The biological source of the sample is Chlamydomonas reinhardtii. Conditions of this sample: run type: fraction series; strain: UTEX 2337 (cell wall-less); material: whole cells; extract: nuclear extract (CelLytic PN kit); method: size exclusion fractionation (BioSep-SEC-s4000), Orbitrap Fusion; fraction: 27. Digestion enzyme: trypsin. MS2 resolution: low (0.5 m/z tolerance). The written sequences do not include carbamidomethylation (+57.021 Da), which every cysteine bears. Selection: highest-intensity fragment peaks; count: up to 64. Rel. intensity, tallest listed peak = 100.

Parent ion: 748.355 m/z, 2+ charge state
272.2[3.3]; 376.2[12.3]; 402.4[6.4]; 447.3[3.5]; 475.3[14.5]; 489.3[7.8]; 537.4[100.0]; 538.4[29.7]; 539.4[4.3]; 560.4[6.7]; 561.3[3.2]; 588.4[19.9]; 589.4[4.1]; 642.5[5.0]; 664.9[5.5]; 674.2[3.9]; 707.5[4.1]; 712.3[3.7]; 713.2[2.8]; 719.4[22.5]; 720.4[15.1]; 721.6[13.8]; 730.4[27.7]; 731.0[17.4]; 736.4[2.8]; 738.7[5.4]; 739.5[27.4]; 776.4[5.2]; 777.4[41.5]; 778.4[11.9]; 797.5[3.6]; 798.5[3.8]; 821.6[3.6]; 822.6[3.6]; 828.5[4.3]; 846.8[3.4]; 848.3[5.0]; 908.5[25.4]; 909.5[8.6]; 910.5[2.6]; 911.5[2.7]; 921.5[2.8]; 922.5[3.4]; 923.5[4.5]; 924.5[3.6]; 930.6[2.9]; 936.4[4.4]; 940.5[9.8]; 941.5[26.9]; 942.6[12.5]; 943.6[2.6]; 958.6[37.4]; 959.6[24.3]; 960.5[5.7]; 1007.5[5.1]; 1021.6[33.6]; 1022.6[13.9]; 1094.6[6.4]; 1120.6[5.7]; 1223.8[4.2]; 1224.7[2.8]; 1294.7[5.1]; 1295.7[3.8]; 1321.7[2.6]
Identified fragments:
- y4, 402.4
- y5, 489.3
- y7, 720.4
- y8, 777.4
- y9, 908.5
- y10, 1021.6
- y11, 1120.6
- y12 2+, 642.5
- b3, 376.2
- b4, 475.3
- b5, 588.4
- b6, 719.4
- b7, 776.4
- b8, 936.4
- b9, 1007.5
- b10, 1094.6
- b13, 1321.7
- a4, 447.3
- prec-H2O 2+, 739.5
- b5 iso1, 589.4
- y8 iso1, 778.4
- y9 iso1, 909.5
- y10 iso1, 1022.6
Call: DPYVLMGCASGGLR (very high, 99%)
Modified residues: only the fixed ones; Formula: C63H102N18O20S2; Monoisotopic mass: 1494.6959 Da; Intensity explained: 42%; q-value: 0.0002; Precursor neutral mass: 1494.695 Da; Order taken from the database: D1-P2, G11-L13